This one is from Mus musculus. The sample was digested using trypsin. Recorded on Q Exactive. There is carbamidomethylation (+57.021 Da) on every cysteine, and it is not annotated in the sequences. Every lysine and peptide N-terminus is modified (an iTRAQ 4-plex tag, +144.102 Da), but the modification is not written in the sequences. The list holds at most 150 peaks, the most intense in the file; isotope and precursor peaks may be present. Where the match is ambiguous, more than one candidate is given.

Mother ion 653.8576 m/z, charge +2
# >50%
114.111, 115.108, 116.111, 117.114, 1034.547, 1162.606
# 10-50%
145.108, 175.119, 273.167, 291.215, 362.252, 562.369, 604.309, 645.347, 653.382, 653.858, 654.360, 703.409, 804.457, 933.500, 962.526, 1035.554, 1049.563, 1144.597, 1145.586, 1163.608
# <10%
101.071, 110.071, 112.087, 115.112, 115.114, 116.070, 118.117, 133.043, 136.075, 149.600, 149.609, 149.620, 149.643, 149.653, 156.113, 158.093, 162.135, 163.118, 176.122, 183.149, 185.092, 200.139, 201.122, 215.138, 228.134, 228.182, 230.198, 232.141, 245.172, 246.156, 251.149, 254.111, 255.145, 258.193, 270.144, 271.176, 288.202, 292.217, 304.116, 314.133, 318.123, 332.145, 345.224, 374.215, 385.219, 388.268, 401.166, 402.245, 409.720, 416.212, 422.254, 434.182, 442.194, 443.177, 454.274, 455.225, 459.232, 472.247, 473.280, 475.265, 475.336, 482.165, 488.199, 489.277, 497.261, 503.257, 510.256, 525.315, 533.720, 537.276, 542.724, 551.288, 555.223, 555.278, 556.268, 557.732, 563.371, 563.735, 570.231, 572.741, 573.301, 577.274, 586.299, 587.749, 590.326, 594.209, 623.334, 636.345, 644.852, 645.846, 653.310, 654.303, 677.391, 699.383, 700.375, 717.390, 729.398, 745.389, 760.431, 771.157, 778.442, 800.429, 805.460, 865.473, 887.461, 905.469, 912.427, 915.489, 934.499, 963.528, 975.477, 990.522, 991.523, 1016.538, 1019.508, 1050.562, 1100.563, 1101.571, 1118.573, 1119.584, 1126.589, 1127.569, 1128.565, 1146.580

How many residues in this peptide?
The peptide has 10 residues.

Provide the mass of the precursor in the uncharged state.
Taking the proton mass 1.00728 off the m/z and then multiplying by 2 gives 1305.701 Da.

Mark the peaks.
reporter at 117.11, reporter at 116.11, reporter at 115.11, reporter at 114.11, y9 at 1034.55, whole tag at 145.11, y1 at 175.12, precursor^2+ at 653.86, precursor^2+ isotope at 654.36, y7 at 804.46, b1 at 273.17, y9 isotope at 1035.55, y8 at 933.50, precursor-NH3^2+ at 645.35, y6 at 703.41, b4 at 604.31, y5 at 590.33, a1 at 245.17, b3 at 503.26, b4-H2O at 586.30, precursor-H2O^2+ at 644.85, y1-NH3 at 158.09, y9-H2O at 1016.54, y4 at 489.28, precursor-NH3^2+ isotope at 645.85, y7 isotope at 805.46, y2 at 288.20, y8 isotope at 934.50, y3-NH3 at 385.22, b5 at 717.39, y2-NH3 at 271.18, b6-H2O at 800.43, b5-H2O at 699.38, y3 at 402.25, reporter at 115.11, reporter at 115.11, y5-NH3 at 573.30, b2 at 374.22, a3 at 475.27, internal-TET at 332.15, b8 at 1019.51, y8-H2O at 915.49, y1 isotope at 176.12, reporter isotope at 118.12, internal-LTSN at 416.21, R-NH3 immonium at 112.09, a8 at 991.52, b7 at 905.47, internal-TET-H2O at 314.13, Q immonium at 101.07, b7-H2O at 887.46, y4-NH3 at 472.25

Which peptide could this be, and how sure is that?
QTETLTSNLR - very strong, 99%